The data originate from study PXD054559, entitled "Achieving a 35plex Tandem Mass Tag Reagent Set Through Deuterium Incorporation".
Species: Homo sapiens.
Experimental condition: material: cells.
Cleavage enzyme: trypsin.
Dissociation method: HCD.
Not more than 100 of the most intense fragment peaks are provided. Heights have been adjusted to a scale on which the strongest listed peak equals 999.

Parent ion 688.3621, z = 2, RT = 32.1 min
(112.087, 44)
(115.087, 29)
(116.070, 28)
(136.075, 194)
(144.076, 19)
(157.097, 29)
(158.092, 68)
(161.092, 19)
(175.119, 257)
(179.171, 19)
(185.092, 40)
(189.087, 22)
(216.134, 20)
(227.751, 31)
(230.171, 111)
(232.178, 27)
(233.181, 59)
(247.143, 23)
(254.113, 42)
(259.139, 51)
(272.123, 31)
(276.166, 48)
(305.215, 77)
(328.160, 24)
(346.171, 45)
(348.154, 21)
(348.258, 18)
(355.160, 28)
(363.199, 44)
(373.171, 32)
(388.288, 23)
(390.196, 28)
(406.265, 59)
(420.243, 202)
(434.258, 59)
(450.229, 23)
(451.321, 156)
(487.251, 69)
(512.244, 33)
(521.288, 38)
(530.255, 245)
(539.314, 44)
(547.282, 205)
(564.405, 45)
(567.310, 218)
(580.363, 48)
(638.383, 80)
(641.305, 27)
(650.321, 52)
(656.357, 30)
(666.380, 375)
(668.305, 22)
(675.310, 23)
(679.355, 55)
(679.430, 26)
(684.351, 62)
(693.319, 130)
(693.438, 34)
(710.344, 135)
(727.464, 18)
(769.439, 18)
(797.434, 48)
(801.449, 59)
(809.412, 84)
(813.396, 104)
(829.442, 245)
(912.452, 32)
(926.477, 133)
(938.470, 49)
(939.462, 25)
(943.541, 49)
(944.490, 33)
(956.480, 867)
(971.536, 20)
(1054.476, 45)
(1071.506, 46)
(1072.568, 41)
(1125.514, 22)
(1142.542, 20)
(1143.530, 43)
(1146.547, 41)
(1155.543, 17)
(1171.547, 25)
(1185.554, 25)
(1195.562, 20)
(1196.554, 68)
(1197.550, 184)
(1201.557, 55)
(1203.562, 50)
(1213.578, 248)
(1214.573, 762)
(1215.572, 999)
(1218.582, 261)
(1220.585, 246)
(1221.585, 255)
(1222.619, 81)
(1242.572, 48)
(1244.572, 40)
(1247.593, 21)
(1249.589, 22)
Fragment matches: 175.119 = y(1), 276.166 = y(2), 363.199 = y(3), 450.229 = y(4), 547.282 = y(5), 710.344 = y(6), 809.412 = y(7), 956.480 = y(8), 420.243 = b(1), 567.310 = b(2), 666.380 = b(3), 829.442 = b(4), 158.092 = y(1)-NH3, 259.139 = y(2)-NH3, 346.171 = y(3)-NH3, 530.255 = y(5)-NH3, 693.319 = y(6)-NH3, 938.470 = y(8)-H2O, 939.462 = y(8)-NH3, 539.314 = a(2), 638.383 = a(3), 801.449 = a(4), 679.355 = precursor-H2O 2+, 157.097 = int(PS-CO), 161.092 = int(ST-CO), 185.092 = int(PS), 189.087 = int(ST), 247.143 = int(FV), 254.113 = int(PSS-H2O), 272.123 = int(PSS), 348.154 = int(YPS), 373.171 = int(PSST), 112.087 = imm R-NH3, 136.075 = imm Y, 305.215 = cleaved tag
Proposed peptides:
#1 [TMTpro]-DFVYPSSTR (confidence 0.99)
Modifications: a TMTpro tag on the N-terminus; Formula: C56[13C]7H95N13[15N]2O19; Matched intensity: 43%; Bonds covered: 8 of 8; Source protein: Vinexin (SORBS3, O60504); Protein positions: 355-363; Organism: Homo sapiens; Stretches of unproven order: none